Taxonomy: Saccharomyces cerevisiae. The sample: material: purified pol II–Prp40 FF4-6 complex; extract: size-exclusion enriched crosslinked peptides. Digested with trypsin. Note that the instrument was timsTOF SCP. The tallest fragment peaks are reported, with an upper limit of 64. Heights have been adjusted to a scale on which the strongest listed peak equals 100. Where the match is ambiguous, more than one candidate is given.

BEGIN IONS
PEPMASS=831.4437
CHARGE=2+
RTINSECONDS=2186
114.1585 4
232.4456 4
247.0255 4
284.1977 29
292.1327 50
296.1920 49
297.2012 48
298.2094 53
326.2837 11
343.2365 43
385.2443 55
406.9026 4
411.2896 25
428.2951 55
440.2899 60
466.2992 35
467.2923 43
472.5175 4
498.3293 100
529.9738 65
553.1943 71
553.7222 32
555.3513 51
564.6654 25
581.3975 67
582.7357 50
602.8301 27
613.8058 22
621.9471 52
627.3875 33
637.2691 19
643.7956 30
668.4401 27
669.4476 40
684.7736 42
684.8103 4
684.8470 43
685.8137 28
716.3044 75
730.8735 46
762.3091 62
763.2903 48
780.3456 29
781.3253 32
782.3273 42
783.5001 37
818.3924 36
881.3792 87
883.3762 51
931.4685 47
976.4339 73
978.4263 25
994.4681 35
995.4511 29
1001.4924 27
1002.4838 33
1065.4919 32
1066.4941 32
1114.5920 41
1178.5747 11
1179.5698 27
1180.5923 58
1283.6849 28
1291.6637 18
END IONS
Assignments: y7 at 881.38; y8 +L at 994.47; y9 +A at 1065.49; y10 +L at 1178.57; y11 +L at 1291.66; b7 at 668.44; y6-18 at 762.31; y6-17 at 763.29; y8-18 at 976.43; y9-64 at 1001.49; b5-18 at 466.30; y9 13C at 1066.49
Top hit: VASILLALTQM[Oxidation]DQDK, probability 85%
Modifications: oxidation on M11
Calculated monoisotopic mass: 1660.8706 Da
Matched intensity: 20%
Cleavages seen: 5 of 14
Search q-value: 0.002
Organism: Saccharomyces cerevisiae
Stretches of unproven order: V1-I4, T9-K15